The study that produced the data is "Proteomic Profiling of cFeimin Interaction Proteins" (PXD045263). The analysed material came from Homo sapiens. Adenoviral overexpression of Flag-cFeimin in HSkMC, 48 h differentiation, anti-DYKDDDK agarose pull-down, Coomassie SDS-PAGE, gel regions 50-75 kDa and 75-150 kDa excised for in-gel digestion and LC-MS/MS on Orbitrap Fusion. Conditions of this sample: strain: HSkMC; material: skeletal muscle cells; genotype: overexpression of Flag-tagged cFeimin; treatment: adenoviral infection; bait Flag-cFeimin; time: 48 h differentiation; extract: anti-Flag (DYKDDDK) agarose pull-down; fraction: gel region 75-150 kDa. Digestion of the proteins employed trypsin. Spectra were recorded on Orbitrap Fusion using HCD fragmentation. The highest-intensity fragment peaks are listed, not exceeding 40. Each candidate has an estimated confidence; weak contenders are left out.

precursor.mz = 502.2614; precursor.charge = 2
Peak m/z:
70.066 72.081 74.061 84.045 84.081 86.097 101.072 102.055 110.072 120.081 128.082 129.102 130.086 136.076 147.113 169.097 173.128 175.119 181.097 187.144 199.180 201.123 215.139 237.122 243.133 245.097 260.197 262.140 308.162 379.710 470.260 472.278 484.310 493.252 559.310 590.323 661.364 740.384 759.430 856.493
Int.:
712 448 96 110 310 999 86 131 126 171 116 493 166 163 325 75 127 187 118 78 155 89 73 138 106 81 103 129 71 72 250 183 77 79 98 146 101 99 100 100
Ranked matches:
  M(ox)PSLSPIDK | 99%
Molecular formula: C43H74N10O15S
Theoretical neutral mass: 1002.5056 Da
Cleavages seen: 6 of 8
Observed mass: 1002.508 Da
Annotated peaks: 70.066 -> imm P, 84.081 -> imm K-NH3, 86.097 -> imm L/I, 129.102 -> y1-H2O, 130.086 -> y1-NH3, 147.113 -> y1, 173.128 -> int(SL-CO), 181.097 -> b2-CH4SO, 201.123 -> int(SL), 245.097 -> b2, 262.140 -> y2, 470.260 -> prec-CH4SO^2, 472.278 -> y4, 493.252 -> prec-H2O^2, 559.310 -> y5, 759.430 -> y7, 856.493 -> y8